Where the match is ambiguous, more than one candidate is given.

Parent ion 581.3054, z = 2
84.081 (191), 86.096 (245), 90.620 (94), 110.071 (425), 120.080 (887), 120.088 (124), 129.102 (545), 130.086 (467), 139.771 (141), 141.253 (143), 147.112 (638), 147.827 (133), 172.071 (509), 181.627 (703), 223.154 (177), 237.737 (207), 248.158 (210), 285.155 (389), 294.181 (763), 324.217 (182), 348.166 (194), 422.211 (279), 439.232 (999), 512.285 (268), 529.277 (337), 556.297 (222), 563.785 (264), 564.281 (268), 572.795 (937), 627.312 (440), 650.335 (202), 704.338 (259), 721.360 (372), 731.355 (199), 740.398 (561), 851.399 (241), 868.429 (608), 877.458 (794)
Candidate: NGLHLDAFFK
Certainty: 99%
PTMs: none
Elemental formula: C55H80N14O14
Monoisotopic mass: 1160.5978 Da
Precursor mass error: -1.4 ppm
Backbone bonds with an ion: 8 of 9
Neutral mass: 1160.596 Da
Residues the ladder does not order: N1-G2
Fragment ions:
immonium K-NH3: 84.08
immonium L/I: 86.10
immonium H: 110.07
immonium F: 120.08
y1-H2O: 129.10
y1-NH3: 130.09
y1: 147.11
b2: 172.07
b3: 285.16
y2: 294.18
b4: 422.21
y7++: 439.23
y4: 512.29
parent-NH3++: 572.80
y5: 627.31
b7-NH3: 704.34
b7: 721.36
y6: 740.40
b8-NH3: 851.40
b8: 868.43
y7: 877.46

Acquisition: Source organism: Arabidopsis thaliana. Recorded for this sample: genotype: DCS3 overexpression (HA tag); treatment: immunoprecipitation bait DCS3 (HA tag). The peptides result from digestion with trypsin. The instrument in this experiment was Orbitrap Fusion; ions were fragmented by HCD.